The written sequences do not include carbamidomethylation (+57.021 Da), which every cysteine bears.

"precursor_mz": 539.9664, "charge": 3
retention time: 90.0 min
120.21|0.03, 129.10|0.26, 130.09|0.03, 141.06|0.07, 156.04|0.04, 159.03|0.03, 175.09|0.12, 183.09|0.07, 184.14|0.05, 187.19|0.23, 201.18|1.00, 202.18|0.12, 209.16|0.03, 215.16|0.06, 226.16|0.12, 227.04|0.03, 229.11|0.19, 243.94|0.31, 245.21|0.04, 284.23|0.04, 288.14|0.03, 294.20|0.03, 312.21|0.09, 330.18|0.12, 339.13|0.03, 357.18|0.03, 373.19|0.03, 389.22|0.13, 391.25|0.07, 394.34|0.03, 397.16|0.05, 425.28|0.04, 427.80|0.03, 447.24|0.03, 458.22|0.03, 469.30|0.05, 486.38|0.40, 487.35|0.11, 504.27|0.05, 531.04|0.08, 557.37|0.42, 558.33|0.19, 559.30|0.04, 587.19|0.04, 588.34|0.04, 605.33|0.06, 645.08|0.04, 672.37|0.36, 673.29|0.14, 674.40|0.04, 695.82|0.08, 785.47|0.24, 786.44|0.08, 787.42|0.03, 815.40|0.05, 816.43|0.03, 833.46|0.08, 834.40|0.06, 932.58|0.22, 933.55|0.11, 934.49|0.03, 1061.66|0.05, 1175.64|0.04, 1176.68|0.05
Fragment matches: 175.09 = y1 +R, 288.14 = y2 +L, 389.22 = y3 +T, 486.38 = y4 +P, 243.94 = y4 2+, 557.37 = y5 +A, 672.37 = y6 +D, 785.47 = y7 +I, 932.58 = y8 +F, 1175.64 = y10 +DK, 645.08 = y11 2+ +L, 229.11 = b2 +DL, 330.18 = b3 +T, 833.46 = b7, 1061.66 = b9 +ID, 469.30 = y4-NH3, 312.21 = b3-H2O, 425.28 = b4-H2O, 815.40 = b7-H2O, 201.18 = a2, 120.21 = imm F, 487.35 = y4 iso1, 673.29 = y6 iso1, 786.44 = y7 iso1, 834.40 = b7 iso1, 933.55 = y8 iso1
Peptide call: DLTLDKFIDAPTLR
Assignment confidence: 99%
Molecular formula: C73H120N18O23; Monoisotopic mass: 1616.8774 Da; Precursor mass error: -0.0 ppm; Share of listed intensity explained: 66%; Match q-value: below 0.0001; Source protein: Linear gramicidin synthetase subunit D (mps2, Q3L891); Order not shown by the fragments: D1-L2, D5-K6

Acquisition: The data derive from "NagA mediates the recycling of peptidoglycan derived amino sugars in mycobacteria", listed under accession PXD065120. The specimen is from Mycolicibacterium smegmatis. Sample conditions: material: whole cells; medium: Middlebrook 7H9; time: mid-exponential phase (OD600 0.8); genotype: wild type. The digestion used trypsin. Instrument = Orbitrap Fusion. Low-resolution MS/MS; allow 0.5 m/z on fragment masses.